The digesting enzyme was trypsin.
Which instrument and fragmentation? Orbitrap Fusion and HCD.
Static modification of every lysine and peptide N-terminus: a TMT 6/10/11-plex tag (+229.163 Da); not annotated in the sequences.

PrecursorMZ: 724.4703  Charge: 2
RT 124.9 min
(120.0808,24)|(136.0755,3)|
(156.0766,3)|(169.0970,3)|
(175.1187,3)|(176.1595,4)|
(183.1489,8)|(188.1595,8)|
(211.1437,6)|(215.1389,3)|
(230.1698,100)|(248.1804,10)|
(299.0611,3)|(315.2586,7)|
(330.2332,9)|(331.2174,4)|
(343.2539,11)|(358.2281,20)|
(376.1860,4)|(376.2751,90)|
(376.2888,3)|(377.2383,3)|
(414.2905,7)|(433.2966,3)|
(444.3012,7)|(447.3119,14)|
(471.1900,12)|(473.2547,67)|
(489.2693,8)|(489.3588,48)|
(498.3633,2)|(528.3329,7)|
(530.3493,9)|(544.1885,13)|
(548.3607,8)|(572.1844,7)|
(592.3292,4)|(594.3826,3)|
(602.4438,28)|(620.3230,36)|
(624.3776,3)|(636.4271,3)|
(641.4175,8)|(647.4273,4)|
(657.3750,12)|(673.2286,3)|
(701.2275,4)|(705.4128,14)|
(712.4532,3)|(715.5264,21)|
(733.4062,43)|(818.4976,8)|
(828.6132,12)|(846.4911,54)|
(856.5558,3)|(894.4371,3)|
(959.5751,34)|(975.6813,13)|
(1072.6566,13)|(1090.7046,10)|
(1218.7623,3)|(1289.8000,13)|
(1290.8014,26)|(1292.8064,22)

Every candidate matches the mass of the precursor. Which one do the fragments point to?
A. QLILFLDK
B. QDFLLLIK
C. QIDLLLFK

Option: B; peptide: QDFLLLIK. The matched b and y ions number 4 for A, 14 for B and 5 for C.

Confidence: confident
Peak identities: imm F (120.0808) | intact tag (230.1698) | a1 (330.2332) | b1 (358.2281) | int(DFL) (376.1860) | y1 (376.2751) | b2 (473.2547) | int(DFLL) (489.2693) | y2 (489.3588) | a3 (592.3292) | y3 (602.4438) | b3 (620.3230) | a4 (705.4128) | y4 (715.5264) | b4 (733.4062) | a5 (818.4976) | y5 (828.6132) | b5 (846.4911) | b6 (959.5751) | y6 (975.6813) | b7 (1072.6566) | y7 (1090.7046)